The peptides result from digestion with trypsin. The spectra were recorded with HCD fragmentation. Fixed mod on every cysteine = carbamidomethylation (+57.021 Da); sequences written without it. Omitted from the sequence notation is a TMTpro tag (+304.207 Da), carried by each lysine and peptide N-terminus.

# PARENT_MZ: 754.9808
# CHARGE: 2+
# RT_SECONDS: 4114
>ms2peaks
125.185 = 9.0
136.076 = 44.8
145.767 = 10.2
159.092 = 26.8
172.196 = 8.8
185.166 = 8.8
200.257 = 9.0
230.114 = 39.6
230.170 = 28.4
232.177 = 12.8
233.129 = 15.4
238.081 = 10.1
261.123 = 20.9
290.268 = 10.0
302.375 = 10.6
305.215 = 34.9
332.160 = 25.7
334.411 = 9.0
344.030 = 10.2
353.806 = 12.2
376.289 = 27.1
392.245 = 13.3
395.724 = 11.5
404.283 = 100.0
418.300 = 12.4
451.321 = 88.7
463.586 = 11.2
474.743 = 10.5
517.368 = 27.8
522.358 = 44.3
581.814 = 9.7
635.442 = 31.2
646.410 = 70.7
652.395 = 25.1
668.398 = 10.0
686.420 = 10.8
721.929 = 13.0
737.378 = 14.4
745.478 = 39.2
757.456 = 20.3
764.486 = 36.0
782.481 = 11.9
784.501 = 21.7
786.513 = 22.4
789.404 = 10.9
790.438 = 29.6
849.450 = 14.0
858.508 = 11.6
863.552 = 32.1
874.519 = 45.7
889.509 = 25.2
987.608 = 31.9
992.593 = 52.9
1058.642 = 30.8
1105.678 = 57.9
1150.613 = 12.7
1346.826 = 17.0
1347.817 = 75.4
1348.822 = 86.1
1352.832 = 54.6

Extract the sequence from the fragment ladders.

The 2+ precursor ion, m/z 754.9808, has neutral mass 1507.947 Da.

Reading from the C-terminal end, the y series starts at water plus a proton (19.018):
y1 451.321: +432.303 = K(+304.21)
y2 522.358: +71.037 = A
y3 635.442: +113.084 = L/I
y4 764.486: +129.044 = E
y5 863.552: +99.066 = V
y6 992.593: +129.041 = E
y7 1105.678: +113.085 = L/I
Last y -> MH+ (whole peptide): 403.28 = V with the terminal +304.21

b ions, from the N-terminus, starting at a proton (1.007):
b1 404.283: +403.276 = V with the terminal +304.21
b2 517.368: +113.085 = L/I
b3 646.410: +129.042 = E
b4 745.478: +99.068 = V
b5 874.519: +129.041 = E
b6 987.608: +113.089 = L/I
b7 1058.642: +71.034 = A
Step from the final b ion to the whole peptide (MH+ - H2O): 432.30 = K(+304.21)

The peptide in the match is VIEVELAK, at 1507.947 Da by calculation. The mass differences alone cannot distinguish L from I.

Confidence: 0.99
Fragment matches:
- 404.283: b1
- 451.321: y1
- 646.410: b3
- 1105.678: y7
- 992.593: y6
- 874.519: b5
- 522.358: y2
- 745.478: b4
- 764.486: y4
- 305.215: intact tag
- 863.552: y5
- 987.608: b6
- 635.442: y3
- 1058.642: b7
- 517.368: b2
- 376.289: a1